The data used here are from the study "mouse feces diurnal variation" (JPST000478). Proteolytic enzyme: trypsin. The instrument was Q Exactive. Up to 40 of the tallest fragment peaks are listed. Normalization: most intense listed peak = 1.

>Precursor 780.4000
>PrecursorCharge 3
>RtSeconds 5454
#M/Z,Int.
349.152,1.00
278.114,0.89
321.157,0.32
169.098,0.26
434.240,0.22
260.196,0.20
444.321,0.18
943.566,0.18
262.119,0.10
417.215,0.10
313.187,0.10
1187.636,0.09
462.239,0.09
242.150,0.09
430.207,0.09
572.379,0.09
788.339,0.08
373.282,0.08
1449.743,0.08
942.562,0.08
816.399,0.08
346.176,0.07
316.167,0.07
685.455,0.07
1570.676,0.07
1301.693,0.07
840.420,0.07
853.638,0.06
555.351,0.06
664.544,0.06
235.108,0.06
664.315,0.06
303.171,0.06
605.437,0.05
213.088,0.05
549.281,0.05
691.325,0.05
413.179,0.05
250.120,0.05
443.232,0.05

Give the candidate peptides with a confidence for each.
#1 GGYAIPAFNFNNMEQLQAIIK 0.99

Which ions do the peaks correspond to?
260.20 y2 +IK
373.28 y3 +I
444.32 y4 +A
572.38 y5 +Q
685.46 y6 +L
942.56 y8 +EQ
1187.64 y10 +NM
1301.69 y11 +N
278.11 b3 +GGY
349.15 b4 +A
462.24 b5 +I
555.35 y5-NH3
250.12 a3
321.16 a4
434.24 a5
169.10 internal PA
235.11 internal YA
242.15 internal QL
262.12 internal FN
313.19 internal LQA
316.17 internal PAF
430.21 internal PAFN
691.33 internal PAFNFN

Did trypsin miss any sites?
None.